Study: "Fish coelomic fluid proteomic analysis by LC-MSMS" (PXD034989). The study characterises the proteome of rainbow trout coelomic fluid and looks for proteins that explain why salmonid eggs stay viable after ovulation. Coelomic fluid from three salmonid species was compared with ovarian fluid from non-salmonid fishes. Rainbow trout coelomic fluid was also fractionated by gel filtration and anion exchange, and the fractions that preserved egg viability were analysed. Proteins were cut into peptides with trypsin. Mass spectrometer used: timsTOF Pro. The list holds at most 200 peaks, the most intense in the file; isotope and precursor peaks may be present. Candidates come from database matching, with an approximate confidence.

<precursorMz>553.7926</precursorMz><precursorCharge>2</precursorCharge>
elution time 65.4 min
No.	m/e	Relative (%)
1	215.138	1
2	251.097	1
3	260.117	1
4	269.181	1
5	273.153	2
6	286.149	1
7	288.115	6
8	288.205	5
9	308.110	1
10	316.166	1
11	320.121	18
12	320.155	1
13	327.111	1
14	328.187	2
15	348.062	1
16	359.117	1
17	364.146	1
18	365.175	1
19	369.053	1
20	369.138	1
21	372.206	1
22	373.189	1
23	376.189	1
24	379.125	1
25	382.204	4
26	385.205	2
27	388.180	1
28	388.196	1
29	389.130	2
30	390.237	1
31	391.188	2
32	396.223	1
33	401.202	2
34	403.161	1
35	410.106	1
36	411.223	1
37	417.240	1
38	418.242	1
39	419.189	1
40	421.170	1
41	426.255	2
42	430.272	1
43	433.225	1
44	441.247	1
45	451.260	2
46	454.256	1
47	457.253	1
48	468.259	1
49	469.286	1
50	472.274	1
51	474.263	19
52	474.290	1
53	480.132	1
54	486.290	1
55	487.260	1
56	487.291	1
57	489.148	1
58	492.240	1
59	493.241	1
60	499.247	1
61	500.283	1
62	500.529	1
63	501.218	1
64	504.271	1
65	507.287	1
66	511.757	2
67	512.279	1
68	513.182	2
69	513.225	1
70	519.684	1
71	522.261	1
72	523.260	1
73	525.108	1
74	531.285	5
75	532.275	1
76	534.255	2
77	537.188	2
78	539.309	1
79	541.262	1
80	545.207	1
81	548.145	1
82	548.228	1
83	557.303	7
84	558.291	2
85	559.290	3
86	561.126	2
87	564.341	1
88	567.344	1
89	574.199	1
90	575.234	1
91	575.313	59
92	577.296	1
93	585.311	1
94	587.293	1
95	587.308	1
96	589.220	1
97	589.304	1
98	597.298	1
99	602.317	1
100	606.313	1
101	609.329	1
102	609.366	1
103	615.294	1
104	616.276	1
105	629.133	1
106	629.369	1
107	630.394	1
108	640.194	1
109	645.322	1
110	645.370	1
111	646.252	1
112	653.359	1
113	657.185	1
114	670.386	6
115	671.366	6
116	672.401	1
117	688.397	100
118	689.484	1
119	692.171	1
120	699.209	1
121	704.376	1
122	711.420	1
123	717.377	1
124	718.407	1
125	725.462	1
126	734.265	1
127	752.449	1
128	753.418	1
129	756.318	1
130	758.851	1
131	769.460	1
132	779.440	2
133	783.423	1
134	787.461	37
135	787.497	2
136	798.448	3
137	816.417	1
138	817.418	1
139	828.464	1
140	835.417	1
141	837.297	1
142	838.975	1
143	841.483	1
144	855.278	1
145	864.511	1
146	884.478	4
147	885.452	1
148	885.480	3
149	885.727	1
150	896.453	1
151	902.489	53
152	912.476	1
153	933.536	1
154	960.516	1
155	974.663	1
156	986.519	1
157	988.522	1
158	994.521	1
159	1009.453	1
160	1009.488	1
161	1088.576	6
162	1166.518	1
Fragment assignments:
215.14 internal LT
288.12 internal TGE
288.21 y2
320.12 b3
328.19 internal DVL
401.20 internal LTGE
417.24 y3
419.19 b4
474.26 y4
532.28 b5
557.30 y5-H2O
558.29 y5-NH3
575.31 y5
670.39 y6-H2O
671.37 y6-NH3
688.40 y6
769.46 y7-H2O
787.46 y7
884.48 y8-H2O
885.45 y8-NH3
885.48 y8-H2O 13C
902.49 y8
Best candidate: GFDVLTGELR (high)
Modifications: none
Theoretical neutral mass: 1105.5768 Da
Error: -5.5 ppm
Matched intensity: 66%
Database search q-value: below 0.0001
Order not shown by the fragments: G1-F2, L9-R10